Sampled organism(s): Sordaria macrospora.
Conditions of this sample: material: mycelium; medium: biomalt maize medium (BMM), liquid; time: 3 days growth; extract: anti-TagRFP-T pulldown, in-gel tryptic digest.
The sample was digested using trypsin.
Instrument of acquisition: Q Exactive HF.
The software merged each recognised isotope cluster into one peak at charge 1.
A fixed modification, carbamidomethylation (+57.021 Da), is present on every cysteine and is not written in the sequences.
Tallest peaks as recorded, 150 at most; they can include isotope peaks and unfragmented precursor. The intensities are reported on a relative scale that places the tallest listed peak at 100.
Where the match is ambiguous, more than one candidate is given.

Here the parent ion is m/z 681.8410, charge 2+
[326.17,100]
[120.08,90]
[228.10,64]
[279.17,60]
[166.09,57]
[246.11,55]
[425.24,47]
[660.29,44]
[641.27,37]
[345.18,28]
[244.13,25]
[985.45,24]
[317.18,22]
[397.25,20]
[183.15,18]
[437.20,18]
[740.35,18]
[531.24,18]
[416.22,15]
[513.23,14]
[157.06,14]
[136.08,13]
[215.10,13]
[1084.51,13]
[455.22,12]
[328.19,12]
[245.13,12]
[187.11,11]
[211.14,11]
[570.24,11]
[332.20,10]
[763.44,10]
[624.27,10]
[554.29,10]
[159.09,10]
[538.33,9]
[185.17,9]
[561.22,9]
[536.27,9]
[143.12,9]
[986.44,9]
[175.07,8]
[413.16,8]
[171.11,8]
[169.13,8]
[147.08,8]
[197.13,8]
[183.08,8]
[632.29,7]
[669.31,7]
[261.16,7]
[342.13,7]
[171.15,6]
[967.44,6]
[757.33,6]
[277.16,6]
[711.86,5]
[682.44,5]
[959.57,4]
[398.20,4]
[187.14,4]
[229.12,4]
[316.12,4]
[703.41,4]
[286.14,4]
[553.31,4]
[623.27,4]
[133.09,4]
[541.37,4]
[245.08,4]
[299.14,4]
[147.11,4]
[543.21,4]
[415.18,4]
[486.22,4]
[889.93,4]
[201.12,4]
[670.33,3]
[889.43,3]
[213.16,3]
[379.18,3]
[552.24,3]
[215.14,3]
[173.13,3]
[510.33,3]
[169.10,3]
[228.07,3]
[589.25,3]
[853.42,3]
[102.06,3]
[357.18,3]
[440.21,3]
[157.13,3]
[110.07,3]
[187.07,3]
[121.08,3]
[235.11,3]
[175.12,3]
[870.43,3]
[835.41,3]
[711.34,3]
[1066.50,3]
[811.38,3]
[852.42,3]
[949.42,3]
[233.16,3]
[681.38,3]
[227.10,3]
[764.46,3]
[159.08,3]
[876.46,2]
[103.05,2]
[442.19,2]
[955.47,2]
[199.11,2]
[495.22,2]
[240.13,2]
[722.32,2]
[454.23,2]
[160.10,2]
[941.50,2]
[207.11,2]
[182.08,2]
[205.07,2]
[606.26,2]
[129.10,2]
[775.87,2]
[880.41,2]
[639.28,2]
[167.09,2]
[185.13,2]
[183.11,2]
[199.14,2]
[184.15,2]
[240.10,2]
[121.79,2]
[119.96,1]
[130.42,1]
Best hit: SSAVADEPIDVLF (99%)
Elemental formula: C61H95N13O22
Calculated mass: 1361.6715 Da
Bonds covered: 11 of 12
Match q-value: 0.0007
Protein match: DJ-1/PfpI domain-containing protein (SMACR_00892, A0A8S8ZPG9)
Protein positions: 5-17
Organism: Sordaria macrospora
Peak labels:
- 326.17: internal-PID
- 120.08: imm(F)
- 228.10: b3-H2O
- 279.17: y2
- 166.09: y1
- 246.11: b3
- 425.24: internal-PIDV
- 660.29: b7
- 345.18: b4
- 985.45: b10
- 317.18: a4
- 183.15: internal-PI-CO
- 531.24: b6
- 416.22: b5
- 513.23: b6-H2O
- 157.06: b2-H2O
- 215.10: internal-DV
- 1084.51: b11
- 455.22: internal-DEPI
- 328.19: internal-IDV
- 187.11: internal-DV-CO
- 211.14: internal-PI
- 538.33: internal-PIDVL
- 185.17: internal-VL-CO
- 143.12: internal-AV-CO
- 175.07: b2
- 413.16: internal-ADEP
- 171.11: internal-AV
- 147.08: a2
- 632.29: a7
- 261.16: y2-H2O
- 342.13: internal-DEP
- 967.44: b10-H2O
- 757.33: b8
- 398.20: b5-H2O
- 229.12: internal-ID
- 316.12: internal-ADE
- 703.41: y6
- 286.14: internal-VAD
- 245.08: internal-DE
- 415.18: internal-VADE
- 201.12: internal-ID-CO
- 213.16: internal-VL
- 102.06: imm(E)
- 357.18: internal-AVAD
- 187.07: internal-AD
- 121.08: imm(F) 13C
- 870.43: b9
- 1066.50: b11-H2O
- 852.42: b9-H2O
- 227.10: internal-EP
- 159.08: internal-SA
- 199.11: internal-EP-CO
- 167.09: y1 13C
- 184.15: internal-PI-CO 13C